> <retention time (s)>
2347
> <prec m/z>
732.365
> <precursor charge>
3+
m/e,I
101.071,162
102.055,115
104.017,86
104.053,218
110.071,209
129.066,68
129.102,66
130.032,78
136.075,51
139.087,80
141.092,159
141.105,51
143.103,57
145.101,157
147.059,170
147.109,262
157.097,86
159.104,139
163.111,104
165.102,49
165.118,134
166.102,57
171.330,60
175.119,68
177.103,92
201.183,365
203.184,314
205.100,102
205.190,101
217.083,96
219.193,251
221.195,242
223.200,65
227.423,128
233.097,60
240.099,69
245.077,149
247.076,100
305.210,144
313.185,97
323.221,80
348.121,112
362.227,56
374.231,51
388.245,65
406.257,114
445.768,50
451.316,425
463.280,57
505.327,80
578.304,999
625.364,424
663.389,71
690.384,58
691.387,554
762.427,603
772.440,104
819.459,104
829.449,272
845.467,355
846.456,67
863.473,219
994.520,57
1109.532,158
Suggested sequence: (itraq8)-TGDIATMDEQGFC(pam)K(itraq8), probability 0.90
Modified residues: an iTRAQ 8-plex tag on the N-terminus, propionamide on C13 and an iTRAQ 8-plex tag on K14
Theoretical neutral mass: 2194.0860 Da
Explained intensity: 53%
Cleavages seen: 12 of 13
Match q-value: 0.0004
Source protein: Medium-chain acyl-CoA ligase ACSF2, mitochondrial (ACSF2, A0A8C2SDH4)
Position in protein: 525-538
Stretches of unproven order: E9-Q10
Annotated peaks:
immonium Q	101.071
immonium E	102.055
immonium M	104.053
DE internal	245.077
MD internal	247.076
tag ion	305.210
y2^2+	313.185
TMD internal	348.121
b1	406.257
y1	451.316
b2	463.280
b3	578.304
y2	625.364
b4	691.387
b5	762.427
y3	772.440
y4	829.449
b6-18	845.467
b6	863.473
b7	994.520
b8	1109.532

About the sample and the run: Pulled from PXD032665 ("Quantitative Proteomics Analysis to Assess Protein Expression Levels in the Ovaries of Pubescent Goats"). The analysed material came from Capra hircus. Sample conditions: strain: Anhui white goat; material: ovary; itraq mix: prepubertal and pubertal ovaries. Enzyme used for proteolysis: trypsin. What were the spectra measured on? Q Exactive HF.